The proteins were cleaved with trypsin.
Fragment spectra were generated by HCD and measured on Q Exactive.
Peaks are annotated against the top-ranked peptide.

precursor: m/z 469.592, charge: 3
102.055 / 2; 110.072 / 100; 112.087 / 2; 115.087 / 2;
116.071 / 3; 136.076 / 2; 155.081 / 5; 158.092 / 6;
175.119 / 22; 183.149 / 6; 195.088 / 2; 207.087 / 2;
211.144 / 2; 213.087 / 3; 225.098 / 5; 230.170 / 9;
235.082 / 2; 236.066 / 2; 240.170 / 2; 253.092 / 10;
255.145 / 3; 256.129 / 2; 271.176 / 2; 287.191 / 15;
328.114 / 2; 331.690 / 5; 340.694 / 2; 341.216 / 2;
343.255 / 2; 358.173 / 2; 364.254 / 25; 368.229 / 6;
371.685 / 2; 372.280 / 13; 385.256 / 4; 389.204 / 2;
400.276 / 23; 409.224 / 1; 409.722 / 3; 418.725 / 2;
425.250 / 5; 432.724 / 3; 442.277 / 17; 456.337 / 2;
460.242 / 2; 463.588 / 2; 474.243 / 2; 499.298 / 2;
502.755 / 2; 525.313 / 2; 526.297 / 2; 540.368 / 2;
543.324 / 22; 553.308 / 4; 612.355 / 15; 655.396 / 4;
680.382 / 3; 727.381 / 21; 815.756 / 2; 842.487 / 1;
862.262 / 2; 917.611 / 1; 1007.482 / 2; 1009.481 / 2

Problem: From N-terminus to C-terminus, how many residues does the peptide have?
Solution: 11 residues long.

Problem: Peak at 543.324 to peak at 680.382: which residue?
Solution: The separation is 137.058, consistent with histidine (H) at residue mass 137.059.

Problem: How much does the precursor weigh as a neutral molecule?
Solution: 1405.754 Da, found by subtracting 1.00728 from the m/z and multiplying the difference by 3.

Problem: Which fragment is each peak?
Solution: 110.072 Imm-H | 400.276 b2 | 175.119 y1 | 543.324 y5 | 727.381 b5 | 442.277 y4 | 612.355 b4 | 287.191 b1 | 372.280 a2 | 253.092 int. DH | 230.170 cleaved tag | 158.092 y1-NH3 | 368.229 y3-NH3 | 183.149 int. LP-CO | 155.081 int. GP | 225.098 int. DH-CO | 425.250 y4-NH3 | 331.690 y6-H2O++ | 385.256 y3 | 680.382 y6 | 213.087 int. PD | 432.724 b6++ | 389.204 y7-H2O++ | 474.243 b7-H2O++ | 112.087 Imm-R-NH3 | 328.114 int. PDD | 1007.482 y9 | 211.144 int. LP | 463.588 precursor-H2O+++ | 340.694 y6++ | 256.129 int. TGP | 502.755 b8-H2O++ | 271.176 y2-NH3 | 525.313 y5-H2O | 526.297 y5-NH3

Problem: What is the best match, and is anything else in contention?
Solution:
1) [+229.1629]-GLPDDHTGPIR, probability 99%

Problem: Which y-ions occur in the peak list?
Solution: y1, y3, y4, y5, y6 and y9.

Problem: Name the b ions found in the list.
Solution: b1, b2, b4, b5 and b6.

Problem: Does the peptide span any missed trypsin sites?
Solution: No.